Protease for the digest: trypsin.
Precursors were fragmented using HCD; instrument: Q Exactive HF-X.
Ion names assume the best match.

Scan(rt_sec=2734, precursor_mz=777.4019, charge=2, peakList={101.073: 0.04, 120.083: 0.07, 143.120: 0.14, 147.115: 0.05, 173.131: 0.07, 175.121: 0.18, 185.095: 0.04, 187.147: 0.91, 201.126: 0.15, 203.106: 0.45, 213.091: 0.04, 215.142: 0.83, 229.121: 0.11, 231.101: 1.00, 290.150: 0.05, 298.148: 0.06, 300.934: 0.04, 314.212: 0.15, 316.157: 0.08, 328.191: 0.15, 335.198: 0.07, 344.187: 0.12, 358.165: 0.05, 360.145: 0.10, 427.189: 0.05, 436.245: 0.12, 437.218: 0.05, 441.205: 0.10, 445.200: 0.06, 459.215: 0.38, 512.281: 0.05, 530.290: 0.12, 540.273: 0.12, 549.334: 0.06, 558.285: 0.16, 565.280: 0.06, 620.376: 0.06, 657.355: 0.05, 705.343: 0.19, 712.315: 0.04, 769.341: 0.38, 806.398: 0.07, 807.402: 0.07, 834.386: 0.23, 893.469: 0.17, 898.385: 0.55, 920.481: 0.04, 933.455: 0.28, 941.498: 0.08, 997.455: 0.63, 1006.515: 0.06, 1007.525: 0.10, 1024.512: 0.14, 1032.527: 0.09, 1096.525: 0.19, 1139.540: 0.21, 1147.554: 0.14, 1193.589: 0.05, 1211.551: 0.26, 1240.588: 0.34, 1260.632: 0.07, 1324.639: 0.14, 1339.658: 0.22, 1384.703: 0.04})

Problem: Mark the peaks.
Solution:
147.12 → y1
335.20 → y3
436.25 → y4
549.33 → y5
620.38 → y6
893.47 → y9
1024.51 → y10
1139.54 → y11
1240.59 → y12
1339.66 → y13
215.14 → b2
314.21 → b3
530.29 → b5
512.28 → b5-H2O
187.15 → a2
316.16 → int(VTD)

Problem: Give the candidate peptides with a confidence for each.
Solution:
* TIVTDMDGTALTSTK (very high)
Further peaks fit a co-eluting peptide: TELDVVEGM[Oxidation]QFDR/2 at m/z 777.87, with y1 175.12, b2 231.10, y2 290.15, b3 344.19, y3 437.22, b4 459.22, b5 558.29, y4 565.28, b6 657.36, y5 712.32, y6 769.34, y7 898.39, y8 997.46, y9 1096.53, y10 1211.55, y11 1324.64